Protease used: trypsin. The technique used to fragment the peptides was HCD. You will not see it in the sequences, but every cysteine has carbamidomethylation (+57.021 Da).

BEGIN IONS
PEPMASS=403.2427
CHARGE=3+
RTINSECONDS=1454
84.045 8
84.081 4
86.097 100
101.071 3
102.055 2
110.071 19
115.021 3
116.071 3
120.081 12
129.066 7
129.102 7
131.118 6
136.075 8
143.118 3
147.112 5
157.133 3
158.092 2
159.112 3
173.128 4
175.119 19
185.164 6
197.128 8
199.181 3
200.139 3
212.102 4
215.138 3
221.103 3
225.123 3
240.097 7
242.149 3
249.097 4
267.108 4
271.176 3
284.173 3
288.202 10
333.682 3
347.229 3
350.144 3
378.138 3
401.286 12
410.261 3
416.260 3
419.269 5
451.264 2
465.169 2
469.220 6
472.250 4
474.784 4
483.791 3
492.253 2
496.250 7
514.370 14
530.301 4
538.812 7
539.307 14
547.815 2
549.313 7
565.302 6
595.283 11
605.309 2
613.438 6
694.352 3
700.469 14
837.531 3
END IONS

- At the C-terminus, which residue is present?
  Arginine (R).

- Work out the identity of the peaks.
  84.045: E-H2O immonium
86.097: L/I immonium
101.071: Q immonium
102.055: E immonium
110.071: H immonium
158.092: y1-NH3
175.119: y1
225.123: b2-NH3
242.149: b2
249.097: EH-H2O internal
267.108: EH internal
271.176: y2-NH3
288.202: y2
401.286: y3
410.261: y7-H2O²⁺
419.269: y7²⁺
474.784: y8-H2O²⁺
483.791: y8²⁺
514.370: y4
538.812: y9-H2O²⁺
539.307: y9-NH3²⁺
547.815: y9²⁺
595.283: b5
613.438: y5
694.352: b6
700.469: y6
837.531: y7

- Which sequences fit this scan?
  LQEHSVILIR - near certain, 99%

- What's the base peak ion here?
  The peak at m/z 86.097 comes from L/I immonium, that is, the immonium ion of leucine or isoleucine.